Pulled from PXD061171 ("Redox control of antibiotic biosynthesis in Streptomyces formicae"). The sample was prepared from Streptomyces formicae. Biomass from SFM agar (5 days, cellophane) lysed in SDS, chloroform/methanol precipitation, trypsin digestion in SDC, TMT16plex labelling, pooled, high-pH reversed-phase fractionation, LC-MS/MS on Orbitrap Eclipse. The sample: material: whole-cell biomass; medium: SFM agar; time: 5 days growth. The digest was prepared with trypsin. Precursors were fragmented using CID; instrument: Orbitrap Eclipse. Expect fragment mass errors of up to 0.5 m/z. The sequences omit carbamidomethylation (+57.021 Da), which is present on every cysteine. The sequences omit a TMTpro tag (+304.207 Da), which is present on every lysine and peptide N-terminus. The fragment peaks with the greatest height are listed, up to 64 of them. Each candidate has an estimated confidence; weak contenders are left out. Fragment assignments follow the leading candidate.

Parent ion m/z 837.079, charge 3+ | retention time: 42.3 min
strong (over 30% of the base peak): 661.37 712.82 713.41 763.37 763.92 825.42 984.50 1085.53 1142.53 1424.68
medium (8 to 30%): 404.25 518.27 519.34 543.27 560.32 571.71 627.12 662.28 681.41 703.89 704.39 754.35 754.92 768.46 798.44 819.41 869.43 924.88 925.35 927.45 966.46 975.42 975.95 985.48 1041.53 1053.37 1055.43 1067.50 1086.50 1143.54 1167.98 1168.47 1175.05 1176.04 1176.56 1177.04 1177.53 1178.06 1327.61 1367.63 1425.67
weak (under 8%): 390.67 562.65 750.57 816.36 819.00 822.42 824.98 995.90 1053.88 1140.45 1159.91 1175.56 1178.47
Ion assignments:
mz,ion
560.32,y5
661.37,y6
798.44,y7
927.45,y8
1055.43,y9
1142.53,y10
571.71,y10++
1327.61,y12
1424.68,y13
712.82,y13++
763.37,y14++
1053.37,y19++
404.25,b1
518.27,b2
681.41,b3
768.46,b4
869.43,b5
984.50,b6
1085.53,b7
1367.63,b10
924.88,b14++
975.42,b15++
1167.98,b19++
703.89,y13-H2O++
754.35,y14-H2O++
1067.50,b7-H2O
543.27,y5-NH3 or b7++
966.46,b6-H2O or b15-H2O++
662.28,y6 M+1
985.48,b6 M+1
1086.50,b7 M+1
1143.54,y10 M+1
1425.67,y13 M+1
First choice: VNYSTN(deam)TPGQSQEHTGTQVR
Reliability: very strong, 99%
Chemical formula: C98[13C]7H166N30[15N]2O39 | Calculated mass: 2508.2165 Da | Share of listed intensity explained: 67% | From protein: Alkaline phosphatase (KY5_4199c, A0A291QCJ4) | Taxon: Streptomyces formicae | Precursor neutral mass: 2508.215 Da